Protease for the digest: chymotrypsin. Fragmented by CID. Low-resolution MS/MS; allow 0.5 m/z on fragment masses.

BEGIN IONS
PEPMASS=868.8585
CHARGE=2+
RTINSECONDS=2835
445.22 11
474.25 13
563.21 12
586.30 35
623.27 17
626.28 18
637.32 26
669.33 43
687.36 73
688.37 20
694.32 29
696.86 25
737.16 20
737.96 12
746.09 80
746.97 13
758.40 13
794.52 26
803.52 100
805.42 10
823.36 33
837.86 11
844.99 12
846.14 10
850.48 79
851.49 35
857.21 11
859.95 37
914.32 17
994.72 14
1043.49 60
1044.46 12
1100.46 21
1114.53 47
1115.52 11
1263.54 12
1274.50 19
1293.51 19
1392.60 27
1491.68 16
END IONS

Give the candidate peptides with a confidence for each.
RSTEYGEGYAC[+57.0215]DTDL
Posterior probability: 99%

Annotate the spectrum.
445.22 y4-H2O+; 474.25 b4+; 623.27 y5+; 637.32 b5+; 694.32 y6+ or b6+; 746.09 b13++; 803.52 b14++; 805.42 b7-H2O+; 823.36 b7+; 859.95 precursor-H2O++; 914.32 y8+; 1043.49 y9+; 1044.46 y9+ isotope; 1100.46 y10+; 1114.53 b10+; 1115.52 b10+ isotope; 1263.54 y11+; 1274.50 b11+; 1392.60 y12+

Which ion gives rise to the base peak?
Peak m/z 803.52 -> b14++: the first 14 residues (RSTEYGEGYACDTD), charge 2+.

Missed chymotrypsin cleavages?
The sequence shows 2: after Y5 and Y9.

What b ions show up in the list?
b4, b5, b7, b10, b11, b13 and b14.